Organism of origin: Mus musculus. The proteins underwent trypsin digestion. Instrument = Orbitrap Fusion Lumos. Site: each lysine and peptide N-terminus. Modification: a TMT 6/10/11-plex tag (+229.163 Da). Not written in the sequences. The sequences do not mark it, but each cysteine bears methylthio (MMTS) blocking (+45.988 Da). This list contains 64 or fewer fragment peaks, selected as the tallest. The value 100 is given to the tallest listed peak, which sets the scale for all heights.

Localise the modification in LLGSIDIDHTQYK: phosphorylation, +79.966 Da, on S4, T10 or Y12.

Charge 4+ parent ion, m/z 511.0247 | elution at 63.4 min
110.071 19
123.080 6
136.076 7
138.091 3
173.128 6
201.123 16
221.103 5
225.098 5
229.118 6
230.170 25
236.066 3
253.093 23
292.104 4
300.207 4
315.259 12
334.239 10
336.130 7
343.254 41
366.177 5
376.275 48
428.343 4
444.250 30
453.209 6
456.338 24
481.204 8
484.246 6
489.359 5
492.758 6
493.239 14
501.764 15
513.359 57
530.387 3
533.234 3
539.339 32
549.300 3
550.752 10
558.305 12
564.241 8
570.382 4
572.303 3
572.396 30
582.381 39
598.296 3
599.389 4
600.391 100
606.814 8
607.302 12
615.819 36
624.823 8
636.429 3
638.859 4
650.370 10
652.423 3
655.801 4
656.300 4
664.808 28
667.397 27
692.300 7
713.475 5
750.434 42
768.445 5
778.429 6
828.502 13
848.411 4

y2 at 539.339 and y3 at 667.397 can be explained by T10 but not by Y12. It is T10, and not S4, that fits y5(2+) at 493.239, b4 at 600.391 and y8(2+) at 664.808. Site = T10; peptide = LLGSIDIDHT(+79.97)QYK.

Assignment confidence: almost certain
Fragment ions:
110.07 → imm H
136.08 → imm Y
173.13 → internal-SI-28
201.12 → internal-SI
225.10 → internal-DH-28
229.12 → internal-ID
230.17 → intact tag
253.09 → internal-DH
315.26 → a1
343.25 → b1
366.18 → internal-IDH
376.28 → y1
428.34 → a2
444.25 → y5-98(2+)
456.34 → b2
481.20 → internal-DIDH
493.24 → y5(2+)
501.76 → y6-98(2+)
513.36 → b3
539.34 → y2
550.75 → y6(2+)
558.31 → y7-98(2+)
572.40 → a4
582.38 → b4-18
600.39 → b4
615.82 → y8-98(2+)
638.86 → b10-98(2+)
650.37 → y3-17
655.80 → y8-18(2+)
656.30 → y8-17(2+)
664.81 → y8(2+)
667.40 → y3
713.48 → b5
750.43 → y4-98
828.50 → b6
848.41 → y4